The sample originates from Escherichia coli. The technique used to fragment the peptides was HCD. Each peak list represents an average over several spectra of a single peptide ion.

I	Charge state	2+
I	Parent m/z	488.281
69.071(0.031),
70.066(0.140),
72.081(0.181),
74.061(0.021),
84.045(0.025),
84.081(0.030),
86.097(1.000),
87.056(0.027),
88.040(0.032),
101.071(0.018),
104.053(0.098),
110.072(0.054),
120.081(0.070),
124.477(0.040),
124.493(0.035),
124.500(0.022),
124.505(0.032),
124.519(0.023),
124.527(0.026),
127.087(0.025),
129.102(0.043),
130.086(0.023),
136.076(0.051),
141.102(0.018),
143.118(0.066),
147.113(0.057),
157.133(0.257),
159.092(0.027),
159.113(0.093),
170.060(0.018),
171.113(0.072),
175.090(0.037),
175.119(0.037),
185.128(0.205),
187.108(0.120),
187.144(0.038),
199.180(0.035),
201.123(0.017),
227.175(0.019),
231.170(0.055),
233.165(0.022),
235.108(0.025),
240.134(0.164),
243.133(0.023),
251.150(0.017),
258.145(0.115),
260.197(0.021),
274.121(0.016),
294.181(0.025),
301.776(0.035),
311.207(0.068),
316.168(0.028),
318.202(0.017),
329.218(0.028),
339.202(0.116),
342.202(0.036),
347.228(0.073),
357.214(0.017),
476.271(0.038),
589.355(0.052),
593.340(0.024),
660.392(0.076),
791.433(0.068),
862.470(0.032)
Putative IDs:
1. IAMALESLK	high
Monoisotopic mass: 974.5471 Da; Share of listed intensity explained: 51%; Protein match: Lysine exporter LysO (lysO, P75826); Residues: 102-110; Protein's organism: Escherichia coli; Stretches of unproven order: none
Interpreted peaks: 147.113 y1, 260.197 y2, 347.228 y3, 476.271 y4, 589.355 y5, 660.392 y6, 791.433 y7, 862.470 y8, 185.128 b2, 316.168 b3, 129.102 y1-H2O, 130.086 y1-NH3, 329.218 y3-H2O, 157.133 a2, 201.123 int SL, 243.133 int LE, 274.121 int AMA, 84.045 imm(E-H2O), 84.081 imm(K-NH3), 86.097 imm(L/I), 104.053 imm(M)